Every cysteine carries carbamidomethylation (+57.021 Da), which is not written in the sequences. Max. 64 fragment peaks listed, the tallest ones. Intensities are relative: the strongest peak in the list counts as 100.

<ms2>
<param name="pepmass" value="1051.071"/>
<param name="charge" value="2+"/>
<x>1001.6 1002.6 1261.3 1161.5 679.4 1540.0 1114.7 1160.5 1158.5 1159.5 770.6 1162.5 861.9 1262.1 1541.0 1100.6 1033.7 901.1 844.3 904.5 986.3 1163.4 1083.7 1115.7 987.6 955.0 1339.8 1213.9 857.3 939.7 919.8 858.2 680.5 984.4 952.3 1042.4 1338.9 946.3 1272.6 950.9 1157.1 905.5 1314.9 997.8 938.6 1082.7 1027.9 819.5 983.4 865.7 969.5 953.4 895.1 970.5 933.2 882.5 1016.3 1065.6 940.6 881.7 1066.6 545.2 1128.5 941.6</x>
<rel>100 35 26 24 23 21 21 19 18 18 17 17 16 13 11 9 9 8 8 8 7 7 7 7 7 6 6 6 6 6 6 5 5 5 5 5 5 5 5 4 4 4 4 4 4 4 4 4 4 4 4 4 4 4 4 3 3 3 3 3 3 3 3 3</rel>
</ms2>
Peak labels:
679.4 y7
904.5 y9
1001.6 y10
1114.7 y11
1213.9 y12
1314.9 y13
1540.0 y15
770.6 y15^2+
901.1 y17^2+
987.6 b9
1100.6 b10
545.2 b5-NH3
969.5 b9-H2O
1082.7 b10-H2O
1083.7 b10-NH3
680.5 y7 13C
905.5 y9 13C
1002.6 y10 13C
1115.7 y11 13C
1541.0 y15 13C
Best match: NSVNFPQTVLPPKPGHVGGR
Confidence: confident
Competing matches: -
Modifications: none | Protein: Phosphoglycerate dehydrogenase (CHLRE_07g344550v5, A0A2K3DKU5) | Residues: 402-421

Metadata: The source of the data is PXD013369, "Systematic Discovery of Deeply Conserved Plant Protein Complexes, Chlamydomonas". The sample under study is from Chlamydomonas reinhardtii. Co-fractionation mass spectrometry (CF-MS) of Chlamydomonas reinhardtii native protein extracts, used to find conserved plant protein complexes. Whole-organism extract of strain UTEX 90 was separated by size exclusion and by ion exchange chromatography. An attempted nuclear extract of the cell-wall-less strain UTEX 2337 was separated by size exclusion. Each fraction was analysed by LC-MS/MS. Recorded for this sample: run type: fraction series; strain: UTEX 2337 (cell wall-less); material: whole cells; extract: nuclear extract (CelLytic PN kit); method: size exclusion fractionation (BioSep-SEC-s4000), Orbitrap Fusion; fraction: 27. Digest: trypsin. The fragment scans are low resolution (about ±0.5 m/z).